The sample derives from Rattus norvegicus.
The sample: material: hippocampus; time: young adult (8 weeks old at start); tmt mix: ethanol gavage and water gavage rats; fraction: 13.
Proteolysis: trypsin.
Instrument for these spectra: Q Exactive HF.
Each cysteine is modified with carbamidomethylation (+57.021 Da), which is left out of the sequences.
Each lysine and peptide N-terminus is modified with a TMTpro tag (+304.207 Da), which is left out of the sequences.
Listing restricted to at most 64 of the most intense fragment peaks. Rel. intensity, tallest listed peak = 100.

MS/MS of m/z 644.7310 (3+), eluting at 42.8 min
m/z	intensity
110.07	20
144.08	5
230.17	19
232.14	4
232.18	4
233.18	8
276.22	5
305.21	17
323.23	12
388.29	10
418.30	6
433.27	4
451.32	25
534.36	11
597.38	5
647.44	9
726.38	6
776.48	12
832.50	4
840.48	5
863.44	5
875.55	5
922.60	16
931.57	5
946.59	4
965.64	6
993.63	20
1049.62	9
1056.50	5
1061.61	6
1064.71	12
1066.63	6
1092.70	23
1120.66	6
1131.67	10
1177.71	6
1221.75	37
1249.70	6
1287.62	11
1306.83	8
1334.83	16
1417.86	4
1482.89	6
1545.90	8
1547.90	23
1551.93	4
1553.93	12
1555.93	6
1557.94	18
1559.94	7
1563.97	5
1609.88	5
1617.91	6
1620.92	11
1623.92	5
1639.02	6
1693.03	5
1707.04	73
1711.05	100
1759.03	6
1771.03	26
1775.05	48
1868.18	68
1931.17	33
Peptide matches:
- KGQAVELM(+15.99)K	0.99
Modified residues: oxidation on M8
Molecular formula: C67[13C]21H153N15[15N]6O23S
Mass error: +0.8 ppm
Matched intensity: 27%
Protein: Protein phosphatase 1E (Ppm1e, Q80Z30)
Residues: 354-362
Residues the ladder does not order: K1-Q3
What each peak is: 451.32 y1, 840.48 y4, 922.60 b3, 993.63 b4, 1092.70 b5, 1221.75 b6, 1334.83 b7, 534.36 y2-CH4SO, 647.44 y3-CH4SO, 776.48 y4-CH4SO, 875.55 y5-CH4SO, 946.59 y6-CH4SO, 1131.67 y8-CH4SO, 1417.86 b8-CH4SO, 965.64 a4, 1064.71 a5, 1306.83 a7, 305.21 cleaved tag